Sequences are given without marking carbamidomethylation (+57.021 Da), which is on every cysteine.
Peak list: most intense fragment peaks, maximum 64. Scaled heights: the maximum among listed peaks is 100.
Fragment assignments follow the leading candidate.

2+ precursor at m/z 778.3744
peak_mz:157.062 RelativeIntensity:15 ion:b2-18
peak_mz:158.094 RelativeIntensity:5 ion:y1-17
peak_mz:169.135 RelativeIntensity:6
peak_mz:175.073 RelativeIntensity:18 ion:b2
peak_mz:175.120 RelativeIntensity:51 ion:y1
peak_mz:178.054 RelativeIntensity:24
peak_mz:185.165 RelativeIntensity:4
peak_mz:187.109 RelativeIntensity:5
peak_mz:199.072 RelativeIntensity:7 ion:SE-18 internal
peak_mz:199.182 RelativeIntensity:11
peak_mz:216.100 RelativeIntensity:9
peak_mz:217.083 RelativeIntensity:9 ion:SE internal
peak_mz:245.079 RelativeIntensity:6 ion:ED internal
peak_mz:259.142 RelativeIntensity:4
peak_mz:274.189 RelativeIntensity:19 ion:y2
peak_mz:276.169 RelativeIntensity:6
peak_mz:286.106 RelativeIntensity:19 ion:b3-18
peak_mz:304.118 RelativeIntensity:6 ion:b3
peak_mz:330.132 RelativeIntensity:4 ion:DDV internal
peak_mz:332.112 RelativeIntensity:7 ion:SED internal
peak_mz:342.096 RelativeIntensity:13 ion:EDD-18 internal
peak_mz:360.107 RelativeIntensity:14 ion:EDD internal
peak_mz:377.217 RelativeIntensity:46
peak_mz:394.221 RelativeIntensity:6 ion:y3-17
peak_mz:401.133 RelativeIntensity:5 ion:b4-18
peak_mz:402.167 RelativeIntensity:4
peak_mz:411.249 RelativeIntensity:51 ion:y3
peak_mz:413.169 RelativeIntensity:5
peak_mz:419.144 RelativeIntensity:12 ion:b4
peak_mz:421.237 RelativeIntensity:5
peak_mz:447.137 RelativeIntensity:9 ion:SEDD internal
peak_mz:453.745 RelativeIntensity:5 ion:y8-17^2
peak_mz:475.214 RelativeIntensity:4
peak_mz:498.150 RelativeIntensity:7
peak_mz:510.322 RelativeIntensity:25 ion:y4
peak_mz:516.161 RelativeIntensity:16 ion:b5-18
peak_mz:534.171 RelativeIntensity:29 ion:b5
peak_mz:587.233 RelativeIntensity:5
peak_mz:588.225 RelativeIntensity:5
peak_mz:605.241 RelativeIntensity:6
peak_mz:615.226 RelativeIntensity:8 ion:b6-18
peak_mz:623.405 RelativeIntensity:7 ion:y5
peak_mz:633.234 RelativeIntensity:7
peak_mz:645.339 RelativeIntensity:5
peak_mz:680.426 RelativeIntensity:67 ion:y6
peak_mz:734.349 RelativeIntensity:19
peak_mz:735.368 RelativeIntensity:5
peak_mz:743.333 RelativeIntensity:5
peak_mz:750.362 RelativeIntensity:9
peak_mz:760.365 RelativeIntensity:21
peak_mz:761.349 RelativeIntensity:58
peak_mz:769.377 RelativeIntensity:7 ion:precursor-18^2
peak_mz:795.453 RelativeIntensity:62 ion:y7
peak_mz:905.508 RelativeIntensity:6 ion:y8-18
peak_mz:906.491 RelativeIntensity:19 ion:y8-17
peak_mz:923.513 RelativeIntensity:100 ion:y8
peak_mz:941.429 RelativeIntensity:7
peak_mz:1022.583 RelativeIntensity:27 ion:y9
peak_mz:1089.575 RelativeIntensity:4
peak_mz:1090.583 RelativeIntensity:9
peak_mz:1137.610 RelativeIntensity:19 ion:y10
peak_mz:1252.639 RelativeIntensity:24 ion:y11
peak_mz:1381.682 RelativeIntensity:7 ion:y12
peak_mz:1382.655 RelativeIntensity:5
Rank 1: SSEDDVQDGLVHVR, almost certain
Formula: C63H102N20O26; Calculated monoisotopic mass: 1554.7274 Da; Mass error: +4.4 ppm; Share of listed intensity explained: 69%; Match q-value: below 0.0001; Taxon: Bombyx mori; Precursor neutral mass: 1554.734 Da

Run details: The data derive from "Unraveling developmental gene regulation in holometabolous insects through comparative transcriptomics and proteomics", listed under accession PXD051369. The sample derives from Bombyx mori. The sample: material: whole animal; time: egg, freshly laid (white); stage: egg. Cleavage enzyme: trypsin. Note that the data were acquired on Orbitrap Exploris 480 with HCD fragmentation.